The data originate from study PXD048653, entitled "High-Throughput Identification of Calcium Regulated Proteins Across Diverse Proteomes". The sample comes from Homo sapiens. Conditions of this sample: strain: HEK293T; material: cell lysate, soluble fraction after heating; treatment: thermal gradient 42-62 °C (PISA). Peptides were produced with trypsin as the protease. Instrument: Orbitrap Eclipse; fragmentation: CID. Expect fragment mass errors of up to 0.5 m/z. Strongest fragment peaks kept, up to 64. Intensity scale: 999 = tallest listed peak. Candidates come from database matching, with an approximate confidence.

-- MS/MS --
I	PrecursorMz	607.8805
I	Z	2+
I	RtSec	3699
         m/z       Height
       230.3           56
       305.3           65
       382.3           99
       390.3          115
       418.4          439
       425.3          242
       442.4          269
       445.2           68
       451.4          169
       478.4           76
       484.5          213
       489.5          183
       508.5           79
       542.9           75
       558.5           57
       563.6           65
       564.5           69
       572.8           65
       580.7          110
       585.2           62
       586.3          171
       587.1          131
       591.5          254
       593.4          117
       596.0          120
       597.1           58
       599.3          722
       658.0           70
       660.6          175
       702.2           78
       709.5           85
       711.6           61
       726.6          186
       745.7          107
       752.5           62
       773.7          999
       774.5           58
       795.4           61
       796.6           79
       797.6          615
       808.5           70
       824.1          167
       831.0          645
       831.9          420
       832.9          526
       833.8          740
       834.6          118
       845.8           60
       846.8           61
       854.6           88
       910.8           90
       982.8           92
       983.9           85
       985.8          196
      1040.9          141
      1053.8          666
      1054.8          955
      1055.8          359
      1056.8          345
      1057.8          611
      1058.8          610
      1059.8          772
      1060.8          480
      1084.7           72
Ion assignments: b1+ at 418.4; y4-NH3+ at 425.3; y4+ at 442.4; b2+ at 489.5; b3-NH3+ at 586.3; precursor-H2O++ at 599.3; b4+ at 660.6; y7-NH3+ at 709.5; y7+ at 726.6; b5+ at 773.7; b5+ iso1 at 774.5; y8+ at 797.6; b8+ at 1040.9
Peptide call: (+304.21)-LANGLPLGR [0.99]
Modified residues: a TMTpro tag on the N-terminus
Formula: C48[13C]7H96N14[15N]2O14
Explained intensity: 28%
Bond coverage: 5 of 8
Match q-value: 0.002
Source protein: DNA-directed RNA polymerase III subunit RPC5 (POLR3E, Q9NVU0)
Location: 530-538
Taxon: Homo sapiens
Precursor neutral mass: 1213.746 Da
Order not shown by the fragments: N3-G4, P6-G8